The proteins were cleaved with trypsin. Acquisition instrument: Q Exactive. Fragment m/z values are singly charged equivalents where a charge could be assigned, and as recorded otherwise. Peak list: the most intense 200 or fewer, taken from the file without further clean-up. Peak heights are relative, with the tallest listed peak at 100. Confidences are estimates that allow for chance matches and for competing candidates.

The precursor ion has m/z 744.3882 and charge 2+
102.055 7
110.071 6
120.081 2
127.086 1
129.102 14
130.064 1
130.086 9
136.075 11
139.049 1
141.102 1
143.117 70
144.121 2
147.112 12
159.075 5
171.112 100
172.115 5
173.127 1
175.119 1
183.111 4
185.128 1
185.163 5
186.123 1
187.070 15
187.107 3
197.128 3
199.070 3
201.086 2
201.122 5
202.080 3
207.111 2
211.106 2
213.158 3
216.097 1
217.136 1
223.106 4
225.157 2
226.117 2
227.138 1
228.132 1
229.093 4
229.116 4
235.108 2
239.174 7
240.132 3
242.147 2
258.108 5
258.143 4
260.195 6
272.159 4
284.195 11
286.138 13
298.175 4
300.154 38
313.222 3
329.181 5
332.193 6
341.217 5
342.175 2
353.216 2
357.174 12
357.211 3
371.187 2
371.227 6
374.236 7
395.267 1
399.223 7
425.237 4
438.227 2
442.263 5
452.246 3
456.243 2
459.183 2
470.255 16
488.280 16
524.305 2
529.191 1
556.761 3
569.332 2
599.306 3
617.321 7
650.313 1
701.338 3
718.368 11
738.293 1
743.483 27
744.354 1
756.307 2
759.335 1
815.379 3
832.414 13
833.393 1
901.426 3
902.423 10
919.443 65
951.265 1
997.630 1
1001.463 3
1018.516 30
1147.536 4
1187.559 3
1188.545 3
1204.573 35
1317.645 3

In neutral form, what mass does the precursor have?
By the relation M = (m/z − 1.00728) × 2, M is 1486.762 Da.

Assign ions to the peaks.
102.055 (Imm-E), 129.102 (y1-H2O), 130.086 (y1-NH3), 143.117 (a2), 144.121 (a2 isotope), 147.112 (y1), 159.075 (internal GE-CO), 171.112 (b2), 172.115 (b2 isotope), 185.163 (internal VI-CO), 187.070 (internal GE), 187.107 (internal VS), 201.122 (internal EV-CO), 202.080 (internal SN), 211.106 (internal EV-H2O), 213.158 (internal VI), 216.097 (internal NT), 228.132 (internal NL), 229.093 (internal NN), 229.116 (internal EV), 260.195 (y2), 284.195 (b3), 286.138 (internal GEV), 300.154 (internal IGE), 313.222 (a4), 341.217 (b4), 342.175 (internal NNL), 357.211 (y3-NH3), 374.236 (y3), 399.223 (internal VIGE), 442.263 (a5), 452.246 (b5-H2O), 459.183 (internal NTEN), 470.255 (b5), 488.280 (y4), 569.332 (b6), 599.306 (y5-H2O), 617.321 (y5), 701.338 (y6-NH3), 718.368 (y6), 815.379 (y7-NH3), 832.414 (y7), 901.426 (y8-H2O), 902.423 (y8-NH3), 919.443 (y8), 1018.516 (y9), 1204.573 (y11), 1317.645 (y12)

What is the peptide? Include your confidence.
1. AVIGEVSNTENNLK | very strong, 99%

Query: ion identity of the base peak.
The peak at m/z 171.112 comes from b2, that is, the first 2 residues (AV), charge 1+.

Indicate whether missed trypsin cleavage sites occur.
Missed sites: 0.

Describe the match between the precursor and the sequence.
The computed m/z is 744.3886; the error is therefore -0.6 ppm.